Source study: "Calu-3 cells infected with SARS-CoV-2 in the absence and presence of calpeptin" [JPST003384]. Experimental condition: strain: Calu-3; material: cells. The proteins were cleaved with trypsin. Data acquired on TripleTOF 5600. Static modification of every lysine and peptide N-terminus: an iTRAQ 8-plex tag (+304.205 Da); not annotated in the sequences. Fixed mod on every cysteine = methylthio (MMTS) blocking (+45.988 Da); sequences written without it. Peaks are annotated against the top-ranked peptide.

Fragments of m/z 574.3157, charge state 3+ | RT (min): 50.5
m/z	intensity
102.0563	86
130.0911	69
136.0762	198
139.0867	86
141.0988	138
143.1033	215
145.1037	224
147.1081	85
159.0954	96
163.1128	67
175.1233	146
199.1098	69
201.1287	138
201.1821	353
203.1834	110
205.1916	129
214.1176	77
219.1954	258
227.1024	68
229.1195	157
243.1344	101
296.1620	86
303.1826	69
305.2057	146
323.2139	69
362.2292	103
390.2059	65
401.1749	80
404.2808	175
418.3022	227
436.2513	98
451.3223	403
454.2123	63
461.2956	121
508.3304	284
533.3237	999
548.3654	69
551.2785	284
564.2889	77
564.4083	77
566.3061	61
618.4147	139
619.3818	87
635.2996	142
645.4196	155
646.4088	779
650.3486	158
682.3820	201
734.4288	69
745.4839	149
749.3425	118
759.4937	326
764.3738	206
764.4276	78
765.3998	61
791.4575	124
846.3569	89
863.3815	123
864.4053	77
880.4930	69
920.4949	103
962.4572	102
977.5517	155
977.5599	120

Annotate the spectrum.
175.1233 (y1), 303.1826 (y2), 390.2059 (y3), 418.3022 (b1), 533.3237 (b2), 618.4147 (a3), 635.2996 (y6), 646.4088 (b3), 749.3425 (y7), 759.4937 (b4), 846.3569 (y8-17), 863.3815 (y8), 962.4572 (y9)

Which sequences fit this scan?
IDILVNNGGMSQR
Confidence: near certain